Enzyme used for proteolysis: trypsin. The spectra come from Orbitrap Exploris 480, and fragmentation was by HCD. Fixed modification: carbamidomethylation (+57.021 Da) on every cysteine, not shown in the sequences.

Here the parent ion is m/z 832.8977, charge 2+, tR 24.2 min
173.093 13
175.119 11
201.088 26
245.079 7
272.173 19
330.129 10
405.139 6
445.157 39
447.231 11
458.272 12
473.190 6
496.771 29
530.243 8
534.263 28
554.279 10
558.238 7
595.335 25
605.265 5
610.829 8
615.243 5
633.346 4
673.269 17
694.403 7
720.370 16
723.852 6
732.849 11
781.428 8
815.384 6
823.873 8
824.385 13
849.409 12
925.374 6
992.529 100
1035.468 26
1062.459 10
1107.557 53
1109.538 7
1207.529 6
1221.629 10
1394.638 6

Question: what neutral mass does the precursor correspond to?
Evaluating 2 × (m/z − 1.00728) gives 1663.781 Da.

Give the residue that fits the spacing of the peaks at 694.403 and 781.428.
A gap of 87.025 fits serine (S), residue mass 87.032.

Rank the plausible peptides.
AEEDIDPNSVHSVPR [0.99]

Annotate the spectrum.
175.119 -> y_1, 272.173 -> y_2, 458.272 -> y_4, 595.335 -> y_5, 694.403 -> y_6, 781.428 -> y_7, 992.529 -> y_9, 496.771 -> y_9 2+, 1107.557 -> y_10, 554.279 -> y_10 2+, 610.829 -> y_11 2+, 732.849 -> y_13 2+, 201.088 -> b_2, 330.129 -> b_3, 445.157 -> b_4, 558.238 -> b_5, 673.269 -> b_6, 1207.529 -> b_11, 723.852 -> y_13-H2O 2+, 173.093 -> a_2, 530.243 -> a_5, 824.385 -> parent-NH3 2+, 245.079 -> internal ED, 473.190 -> internal EDID

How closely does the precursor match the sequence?
Calculation gives m/z 832.8974, hence an error of +0.4 ppm.

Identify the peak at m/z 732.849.
m/z 732.849 is identified as y_13 2+, representing the last 13 residues (EDIDPNSVHSVPR), charge 2+.